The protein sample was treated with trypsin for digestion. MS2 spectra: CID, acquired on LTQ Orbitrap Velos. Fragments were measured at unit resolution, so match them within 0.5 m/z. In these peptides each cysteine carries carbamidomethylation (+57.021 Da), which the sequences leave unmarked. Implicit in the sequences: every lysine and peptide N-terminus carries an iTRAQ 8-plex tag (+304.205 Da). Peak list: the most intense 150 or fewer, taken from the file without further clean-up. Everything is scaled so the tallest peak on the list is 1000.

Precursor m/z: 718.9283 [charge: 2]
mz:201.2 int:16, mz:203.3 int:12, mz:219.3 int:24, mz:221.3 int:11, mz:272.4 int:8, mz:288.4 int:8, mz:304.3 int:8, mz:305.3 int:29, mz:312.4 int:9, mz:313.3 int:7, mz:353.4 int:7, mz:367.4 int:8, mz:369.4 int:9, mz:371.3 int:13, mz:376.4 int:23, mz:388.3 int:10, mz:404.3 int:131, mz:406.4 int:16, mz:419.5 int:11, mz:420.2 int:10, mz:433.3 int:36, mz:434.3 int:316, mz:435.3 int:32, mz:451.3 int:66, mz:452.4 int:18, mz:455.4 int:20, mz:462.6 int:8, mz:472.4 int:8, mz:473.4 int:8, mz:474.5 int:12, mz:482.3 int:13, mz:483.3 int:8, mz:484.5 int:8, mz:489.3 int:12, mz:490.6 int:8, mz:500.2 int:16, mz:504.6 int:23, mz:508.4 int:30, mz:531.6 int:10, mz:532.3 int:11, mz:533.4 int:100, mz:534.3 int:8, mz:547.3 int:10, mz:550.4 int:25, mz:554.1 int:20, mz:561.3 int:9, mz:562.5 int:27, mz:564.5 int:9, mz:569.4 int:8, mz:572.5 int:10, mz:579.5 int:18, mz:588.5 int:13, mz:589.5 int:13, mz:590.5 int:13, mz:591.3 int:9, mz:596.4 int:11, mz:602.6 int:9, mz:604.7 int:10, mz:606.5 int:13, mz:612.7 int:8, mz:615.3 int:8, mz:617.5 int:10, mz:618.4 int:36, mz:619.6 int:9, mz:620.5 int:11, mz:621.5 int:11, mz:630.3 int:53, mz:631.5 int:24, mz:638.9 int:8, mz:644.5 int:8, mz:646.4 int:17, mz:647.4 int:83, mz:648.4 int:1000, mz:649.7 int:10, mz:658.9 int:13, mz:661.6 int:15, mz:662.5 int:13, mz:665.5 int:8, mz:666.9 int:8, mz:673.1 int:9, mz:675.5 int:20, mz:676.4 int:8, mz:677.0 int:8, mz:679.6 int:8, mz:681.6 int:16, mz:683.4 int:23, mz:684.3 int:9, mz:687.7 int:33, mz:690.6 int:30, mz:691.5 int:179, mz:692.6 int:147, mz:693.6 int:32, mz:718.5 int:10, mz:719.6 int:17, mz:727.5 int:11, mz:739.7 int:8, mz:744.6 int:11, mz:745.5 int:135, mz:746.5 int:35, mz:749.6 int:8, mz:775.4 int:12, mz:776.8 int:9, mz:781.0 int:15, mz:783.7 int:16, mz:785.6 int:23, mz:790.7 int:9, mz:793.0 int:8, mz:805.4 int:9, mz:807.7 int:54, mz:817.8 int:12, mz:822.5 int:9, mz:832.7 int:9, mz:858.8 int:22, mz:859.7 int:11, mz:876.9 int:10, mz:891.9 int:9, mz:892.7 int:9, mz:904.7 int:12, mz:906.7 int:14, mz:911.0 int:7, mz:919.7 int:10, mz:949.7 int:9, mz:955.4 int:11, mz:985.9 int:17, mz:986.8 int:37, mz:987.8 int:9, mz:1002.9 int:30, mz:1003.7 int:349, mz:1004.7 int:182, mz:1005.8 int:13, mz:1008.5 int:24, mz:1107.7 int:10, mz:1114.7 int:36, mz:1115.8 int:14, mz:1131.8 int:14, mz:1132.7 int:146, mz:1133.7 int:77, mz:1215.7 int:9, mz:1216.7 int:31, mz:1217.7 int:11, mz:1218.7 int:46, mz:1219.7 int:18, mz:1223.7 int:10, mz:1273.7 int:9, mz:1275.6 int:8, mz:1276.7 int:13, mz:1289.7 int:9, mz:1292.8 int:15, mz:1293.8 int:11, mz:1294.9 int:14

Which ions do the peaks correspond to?
  404.3 y4++
  433.3 y1-H2O
  434.3 b1
  435.3 b1 iso1
  451.3 y1
  452.4 y1 iso1
  562.5 y2-NH3
  630.3 b3
  631.5 b3 iso1
  745.5 b4
  746.5 b4 iso1
  807.7 y4
  858.8 b5
  859.7 b5 iso1
  1003.7 y6
  1004.7 y6 iso1

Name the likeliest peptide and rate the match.
EPVDLQK (confident)

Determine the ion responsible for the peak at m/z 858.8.
What appears at m/z 858.8 is b5, namely the first 5 residues (EPVDL), charge 1+.

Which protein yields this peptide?
Zinc finger protein 148 (Znf148, Q62806, Rattus norvegicus), residues 136 to 142 (shared; other genes: 1).